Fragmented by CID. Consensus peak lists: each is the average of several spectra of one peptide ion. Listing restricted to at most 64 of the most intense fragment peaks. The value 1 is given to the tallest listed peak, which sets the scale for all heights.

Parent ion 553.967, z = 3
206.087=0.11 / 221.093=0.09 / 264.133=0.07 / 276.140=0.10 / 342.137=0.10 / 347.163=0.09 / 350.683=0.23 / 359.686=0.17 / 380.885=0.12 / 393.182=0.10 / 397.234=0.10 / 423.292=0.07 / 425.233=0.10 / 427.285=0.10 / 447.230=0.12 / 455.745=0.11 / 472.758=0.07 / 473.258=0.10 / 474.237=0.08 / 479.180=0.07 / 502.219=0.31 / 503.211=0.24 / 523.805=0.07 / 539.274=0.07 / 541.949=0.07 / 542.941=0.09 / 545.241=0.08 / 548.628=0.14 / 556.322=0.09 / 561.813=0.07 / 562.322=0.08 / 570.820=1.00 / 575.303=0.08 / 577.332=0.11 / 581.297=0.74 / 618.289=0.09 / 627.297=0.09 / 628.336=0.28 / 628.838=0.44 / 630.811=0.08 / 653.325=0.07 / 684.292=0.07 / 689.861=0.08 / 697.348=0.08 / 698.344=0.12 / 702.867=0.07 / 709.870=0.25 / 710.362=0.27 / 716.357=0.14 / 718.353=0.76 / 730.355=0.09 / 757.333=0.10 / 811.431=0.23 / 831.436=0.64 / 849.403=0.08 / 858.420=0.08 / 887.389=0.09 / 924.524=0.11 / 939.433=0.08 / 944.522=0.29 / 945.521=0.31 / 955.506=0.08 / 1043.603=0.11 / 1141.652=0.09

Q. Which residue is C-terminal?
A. Arginine, R.

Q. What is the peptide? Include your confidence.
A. QLYDPVLLHTSFAR
Estimated probability: 99%

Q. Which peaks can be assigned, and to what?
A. {"350.68": "y6-H2O²⁺", "359.69": "y6²⁺", "423.29": "internal PVLL", "425.23": "internal DPVL", "472.76": "y8²⁺", "502.22": "b4-H2O", "503.21": "b4-NH3", "561.81": "y10-H2O²⁺", "562.32": "y10-NH3²⁺", "570.82": "y10²⁺", "581.30": "y5", "628.34": "y11²⁺", "698.34": "b6-H2O", "709.87": "y12²⁺", "710.36": "y12²⁺+i", "716.36": "b6", "718.35": "y6", "811.43": "b7-H2O", "831.44": "y7", "924.52": "b8-H2O", "944.52": "y8", "945.52": "y8+i", "1043.60": "y9"}